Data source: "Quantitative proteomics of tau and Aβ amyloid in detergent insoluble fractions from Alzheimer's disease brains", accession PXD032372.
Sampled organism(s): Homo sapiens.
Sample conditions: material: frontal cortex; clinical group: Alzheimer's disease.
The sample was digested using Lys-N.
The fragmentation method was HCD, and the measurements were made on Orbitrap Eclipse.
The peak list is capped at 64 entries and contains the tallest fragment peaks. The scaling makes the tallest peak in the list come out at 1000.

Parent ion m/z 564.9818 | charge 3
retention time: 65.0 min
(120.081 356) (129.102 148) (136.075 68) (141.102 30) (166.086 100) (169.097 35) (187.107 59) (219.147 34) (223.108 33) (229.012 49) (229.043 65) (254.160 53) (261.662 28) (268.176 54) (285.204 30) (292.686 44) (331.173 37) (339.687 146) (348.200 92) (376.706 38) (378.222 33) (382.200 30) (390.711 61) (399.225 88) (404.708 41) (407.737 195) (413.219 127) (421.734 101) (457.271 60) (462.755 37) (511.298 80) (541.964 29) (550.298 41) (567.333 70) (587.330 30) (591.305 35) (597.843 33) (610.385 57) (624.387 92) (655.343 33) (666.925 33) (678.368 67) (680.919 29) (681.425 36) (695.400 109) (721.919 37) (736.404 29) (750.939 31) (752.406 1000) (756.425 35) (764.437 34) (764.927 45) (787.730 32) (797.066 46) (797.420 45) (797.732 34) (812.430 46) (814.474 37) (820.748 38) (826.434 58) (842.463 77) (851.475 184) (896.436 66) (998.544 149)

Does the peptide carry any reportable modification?
No, none.

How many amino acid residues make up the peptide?
14 amino acid residues.

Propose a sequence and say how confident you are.
KRPANQFVPRLYGF (0.99)

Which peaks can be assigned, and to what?
- imm. F, 120.081
- imm. Y, 136.075
- internal-PA-CO, 141.102
- y(1), 166.086
- internal-PA, 169.097
- y(2), 223.108
- internal-RP, 254.160
- b(2)-NH3, 268.176
- b(2), 285.204
- b(6)-NH3^2+, 339.687
- b(6)^2+, 348.200
- y(6)^2+, 376.706
- b(7)-NH3^2+, 413.219
- b(7)^2+, 421.734
- b(8)-NH3^2+, 462.755
- b(5), 567.333
- internal-PRLYG, 587.330
- b(10)^2+, 597.843
- b(6)-NH3, 678.368
- b(6), 695.400
- y(6), 752.406
- b(13)^2+, 764.437
- b(7), 842.463
- y(7), 851.475
- y(8), 998.544

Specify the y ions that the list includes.
y1, y2, y6, y7 and y8.

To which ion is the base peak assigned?
The peak at m/z 752.406 is y(6): the last 6 residues (PRLYGF), charge 1+.

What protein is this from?
Casein kinase II subunit beta (CSNK2B, P67870), residues 177 to 190.

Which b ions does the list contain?
b2, b5, b6, b7, b10 and b13.